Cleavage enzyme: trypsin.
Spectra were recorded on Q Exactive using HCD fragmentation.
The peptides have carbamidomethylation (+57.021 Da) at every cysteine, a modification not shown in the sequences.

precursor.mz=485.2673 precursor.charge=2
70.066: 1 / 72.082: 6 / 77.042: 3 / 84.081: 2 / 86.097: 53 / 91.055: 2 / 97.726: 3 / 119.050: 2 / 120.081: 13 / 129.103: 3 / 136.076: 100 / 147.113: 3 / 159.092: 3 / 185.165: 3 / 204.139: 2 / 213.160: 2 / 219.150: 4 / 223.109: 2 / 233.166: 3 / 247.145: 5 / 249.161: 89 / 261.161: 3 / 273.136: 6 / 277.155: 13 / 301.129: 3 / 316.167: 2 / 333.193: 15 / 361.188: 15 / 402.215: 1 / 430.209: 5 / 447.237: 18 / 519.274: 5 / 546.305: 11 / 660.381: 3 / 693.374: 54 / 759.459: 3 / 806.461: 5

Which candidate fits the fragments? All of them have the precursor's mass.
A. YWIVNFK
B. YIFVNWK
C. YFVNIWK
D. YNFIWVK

B: YIFVNWK. Counting the matched b and y ions gives 2 for A, 7 for B, 3 for C and 2 for D.

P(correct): 0.99
Identified fragments: imm. V (72.082), imm. K-NH3 (84.081), imm. L/I (86.097), imm. F (120.081), y1-H2O (129.103), imm. Y (136.076), y1 (147.113), imm. W (159.092), int FV-CO (219.150), int IF-CO (233.166), int FV (247.145), a2 (249.161), int IF (261.161), int NW-CO (273.136), b2 (277.155), int NW (301.129), y2-NH3 (316.167), y2 (333.193), int FVN (361.188), y3-NH3 (430.209), y3 (447.237), y4 (546.305), y5 (693.374), y6 (806.461)